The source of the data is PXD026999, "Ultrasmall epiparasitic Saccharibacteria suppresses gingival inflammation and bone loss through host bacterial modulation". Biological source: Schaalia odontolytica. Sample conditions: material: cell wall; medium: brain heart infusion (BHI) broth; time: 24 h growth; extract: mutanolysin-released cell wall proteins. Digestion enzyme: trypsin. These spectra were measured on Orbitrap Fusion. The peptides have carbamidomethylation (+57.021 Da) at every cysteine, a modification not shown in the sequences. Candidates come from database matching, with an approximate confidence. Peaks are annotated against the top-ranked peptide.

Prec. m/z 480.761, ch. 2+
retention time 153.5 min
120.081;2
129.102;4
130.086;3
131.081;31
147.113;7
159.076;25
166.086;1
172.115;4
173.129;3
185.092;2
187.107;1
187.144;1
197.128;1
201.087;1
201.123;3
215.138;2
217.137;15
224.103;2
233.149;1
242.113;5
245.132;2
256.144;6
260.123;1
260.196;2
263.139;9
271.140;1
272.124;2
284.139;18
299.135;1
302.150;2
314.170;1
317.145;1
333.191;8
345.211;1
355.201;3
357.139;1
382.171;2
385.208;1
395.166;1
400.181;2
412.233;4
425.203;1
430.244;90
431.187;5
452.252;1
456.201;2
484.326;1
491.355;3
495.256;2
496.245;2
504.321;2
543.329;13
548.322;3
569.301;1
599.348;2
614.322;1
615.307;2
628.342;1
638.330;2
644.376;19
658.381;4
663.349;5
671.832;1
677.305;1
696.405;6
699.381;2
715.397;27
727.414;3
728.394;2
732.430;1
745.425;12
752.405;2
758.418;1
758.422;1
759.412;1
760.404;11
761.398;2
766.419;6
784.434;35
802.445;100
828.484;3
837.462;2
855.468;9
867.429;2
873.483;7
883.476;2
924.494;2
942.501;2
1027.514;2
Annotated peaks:
y1 +K 147.11
y2 +W 333.19
y3 +P 430.24
y4 +L 543.33
y5 +T 644.38
y6 +T 745.43
y7 +G 802.45
y8 +A 873.48
b2 +SA 159.08
b4 +GT 317.15
y1-H2O 129.10
y1-NH3 130.09
y3-H2O 412.23
y6-H2O 727.41
y6-NH3 728.39
y7-H2O 784.43
y8-H2O 855.47
b4-H2O 299.14
b5-H2O 400.18
a2 131.08
internal-TL-CO 187.14
internal-TL-H2O 197.13
internal-TL 215.14
internal-GTT-H2O 242.11
internal-PW-CO 256.14
internal-GTT 260.12
internal-PW 284.14
Match: SAGTTLPWK [near certain]
PTMs: none | Molecular formula: C44H69N11O13 | Intensity explained: 69% | Protein's organism: Schaalia odontolytica | Precursor neutral mass: 959.507 Da | Stretches of unproven order: none